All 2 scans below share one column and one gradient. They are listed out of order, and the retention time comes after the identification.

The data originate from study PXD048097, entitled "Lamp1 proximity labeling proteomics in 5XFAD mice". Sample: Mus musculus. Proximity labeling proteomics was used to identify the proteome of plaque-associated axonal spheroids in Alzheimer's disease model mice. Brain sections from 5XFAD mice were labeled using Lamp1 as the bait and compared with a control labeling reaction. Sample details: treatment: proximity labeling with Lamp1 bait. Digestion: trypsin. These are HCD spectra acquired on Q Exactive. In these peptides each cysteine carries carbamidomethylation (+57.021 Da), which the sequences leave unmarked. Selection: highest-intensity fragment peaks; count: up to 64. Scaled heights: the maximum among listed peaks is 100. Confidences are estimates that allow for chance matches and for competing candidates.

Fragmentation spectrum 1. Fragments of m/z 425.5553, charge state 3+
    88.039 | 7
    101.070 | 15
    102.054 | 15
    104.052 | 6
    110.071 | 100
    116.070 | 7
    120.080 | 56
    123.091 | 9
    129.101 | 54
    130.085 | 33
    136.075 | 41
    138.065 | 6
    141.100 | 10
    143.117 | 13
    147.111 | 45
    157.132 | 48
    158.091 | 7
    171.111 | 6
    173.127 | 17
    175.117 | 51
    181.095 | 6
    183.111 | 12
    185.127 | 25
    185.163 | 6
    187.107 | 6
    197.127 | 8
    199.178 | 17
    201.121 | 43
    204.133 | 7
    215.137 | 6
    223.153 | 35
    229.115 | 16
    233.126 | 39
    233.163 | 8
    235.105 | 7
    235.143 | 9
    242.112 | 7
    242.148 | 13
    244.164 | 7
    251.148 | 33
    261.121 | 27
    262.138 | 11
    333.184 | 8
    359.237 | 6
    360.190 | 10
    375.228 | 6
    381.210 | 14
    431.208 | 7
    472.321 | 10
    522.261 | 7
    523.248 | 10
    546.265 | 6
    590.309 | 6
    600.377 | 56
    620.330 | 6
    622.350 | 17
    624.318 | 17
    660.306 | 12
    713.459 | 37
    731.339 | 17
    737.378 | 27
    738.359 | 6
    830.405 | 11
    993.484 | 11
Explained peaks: imm H (110.07) | imm F (120.08) | y(1)-H2O (129.10) | a(2) (157.13) | y(1) (147.11) | imm Y (136.08) | y(1)-NH3 (130.09) | b(2) (185.13) | y(6) (731.34) | y(5) (660.31) | y(7) (830.41) | y(2) (262.14) | y(8) (993.48) | y(4) (523.25) | internal-PYV (360.19)
First choice: IAPYVAHNFN[Deamidated]K
Confidence: 0.95
Next best: n/a
Retention time: 63.0 min

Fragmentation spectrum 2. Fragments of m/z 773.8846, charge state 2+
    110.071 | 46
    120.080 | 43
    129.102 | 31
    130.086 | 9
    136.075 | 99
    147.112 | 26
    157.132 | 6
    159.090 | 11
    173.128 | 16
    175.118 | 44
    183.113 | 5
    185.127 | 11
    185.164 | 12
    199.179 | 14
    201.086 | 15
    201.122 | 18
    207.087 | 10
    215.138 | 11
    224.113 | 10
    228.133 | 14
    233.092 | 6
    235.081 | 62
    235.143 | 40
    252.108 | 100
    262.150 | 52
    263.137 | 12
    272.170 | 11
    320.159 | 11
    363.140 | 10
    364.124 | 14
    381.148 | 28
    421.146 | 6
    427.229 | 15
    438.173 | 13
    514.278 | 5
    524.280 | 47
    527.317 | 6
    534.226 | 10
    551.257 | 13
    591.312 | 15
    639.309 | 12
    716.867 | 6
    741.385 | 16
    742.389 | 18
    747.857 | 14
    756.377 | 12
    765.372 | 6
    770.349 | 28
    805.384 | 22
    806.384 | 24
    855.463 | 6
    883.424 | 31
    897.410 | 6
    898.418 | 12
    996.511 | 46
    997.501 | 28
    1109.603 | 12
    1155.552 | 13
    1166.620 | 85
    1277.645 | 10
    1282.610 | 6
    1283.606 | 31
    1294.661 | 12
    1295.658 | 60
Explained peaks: b(2) (252.11) | y(10) (1166.62) | b(2)-NH3 (235.08) | y(11) (1295.66) | y(4) (524.28) | y(8) (996.51) | imm H (110.07) | y(1) (175.12) | imm F (120.08) | y(7) (883.42) | b(3) (381.15) | y(6) (770.35) | b(3)-NH3 (364.12) | b(4) (438.17) | b(5) (551.26) | y(9) (1109.60) | y(5) (639.31) | b(3)-H2O (363.14) | b(5)-NH3 (534.23) | y(11)-H2O (1277.65) | a(2) (224.11) | b(4)-NH3 (421.15) | y(12)²⁺ (716.87) | p-NH3²⁺ (765.37)
First choice: NHQ[Deamidated]GLLLMDTTFR
Confidence: 0.99
Next best: n/a
Retention time: 119.8 min